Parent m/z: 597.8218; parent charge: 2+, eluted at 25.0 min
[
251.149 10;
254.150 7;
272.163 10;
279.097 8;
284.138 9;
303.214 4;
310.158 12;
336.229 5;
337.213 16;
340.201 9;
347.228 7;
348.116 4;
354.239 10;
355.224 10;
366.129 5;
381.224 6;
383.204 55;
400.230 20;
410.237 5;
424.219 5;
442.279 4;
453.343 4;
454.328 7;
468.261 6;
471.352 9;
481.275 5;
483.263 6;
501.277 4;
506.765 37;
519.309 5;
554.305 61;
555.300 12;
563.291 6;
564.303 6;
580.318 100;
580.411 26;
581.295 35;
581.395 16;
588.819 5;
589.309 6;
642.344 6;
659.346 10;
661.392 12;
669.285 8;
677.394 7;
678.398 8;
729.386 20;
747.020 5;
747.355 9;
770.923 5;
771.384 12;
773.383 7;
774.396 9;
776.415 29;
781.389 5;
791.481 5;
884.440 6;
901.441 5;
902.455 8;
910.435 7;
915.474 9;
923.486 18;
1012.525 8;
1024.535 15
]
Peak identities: y(3)+ +SLK 347.228, y(7)+ 661.392, y(8)+ +D 776.415, y(9)+ +F 923.486, y(10)+ +T 1024.535, b(3)+ +AVT 272.163, b(3)-H2O+ 254.150, p-H2O++ 588.819, p-NH3++ 589.309
Interpretation: AVTFDSGGLSLK
Chance of being right: 0.90
Mods: none; Monoisotopic mass: 1193.6292 Da; Error: -0.1 ppm; Bond coverage: 5 of 11

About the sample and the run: Enzymatic digestion was performed using trypsin. Recorded with HCD fragmentation (instrument: Orbitrap Exploris 480).